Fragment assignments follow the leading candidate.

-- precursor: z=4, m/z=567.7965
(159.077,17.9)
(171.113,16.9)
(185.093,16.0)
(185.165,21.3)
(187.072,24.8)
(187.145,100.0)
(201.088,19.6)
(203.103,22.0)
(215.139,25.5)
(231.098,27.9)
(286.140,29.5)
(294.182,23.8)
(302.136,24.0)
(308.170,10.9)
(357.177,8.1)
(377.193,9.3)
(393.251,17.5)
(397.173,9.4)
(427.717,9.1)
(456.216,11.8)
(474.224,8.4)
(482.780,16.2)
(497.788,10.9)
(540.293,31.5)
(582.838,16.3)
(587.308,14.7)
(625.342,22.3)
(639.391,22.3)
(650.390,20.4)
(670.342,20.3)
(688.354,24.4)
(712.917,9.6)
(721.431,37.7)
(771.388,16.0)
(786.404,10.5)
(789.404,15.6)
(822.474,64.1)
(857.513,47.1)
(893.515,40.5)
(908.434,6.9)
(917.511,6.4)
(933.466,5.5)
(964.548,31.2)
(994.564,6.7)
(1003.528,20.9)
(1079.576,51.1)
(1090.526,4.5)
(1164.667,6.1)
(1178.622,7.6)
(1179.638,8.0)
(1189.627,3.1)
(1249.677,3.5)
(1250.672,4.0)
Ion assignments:
y2 +FK	294.182
y3 +V	393.251
y5 +EK	650.390
y6 +A	721.431
y7 +T	822.474
y8 +A	893.515
y9 +A	964.548
y9^2	482.780
y10 +D	1079.576
y10^2	540.293
y12 +AV	1249.677
y12^2	625.342
b2 +TL	215.139
b5 +K(+58.01)GE	587.308
b6 +T	688.354
b7 +T	789.404
b10 +TEA	1090.526
b6-H2O	670.342
b7-H2O	771.388
a2	187.145
internal-GE-CO	159.077
internal-AV	171.113
internal-TT-H2O	185.093
internal-GE	187.072
internal-EA	201.088
internal-TT	203.103
internal-ET	231.098
internal-AVD	286.140
internal-TEA	302.136
internal-AVDA	357.177
internal-K(+58.01)GET	474.224
y12 13C	1250.672
Matches:
* TLK(+58.01)GETTTEAVDAATAEKVFK, 70%
* another sequence or form, 30%
Measured neutral mass: 2267.157 Da

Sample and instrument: Taxon: Plasmodium falciparum 3D7. Sample conditions: strain: 3D7. The digestion used trypsin. Spectra from Q Exactive HF-X, fragmentation method HCD.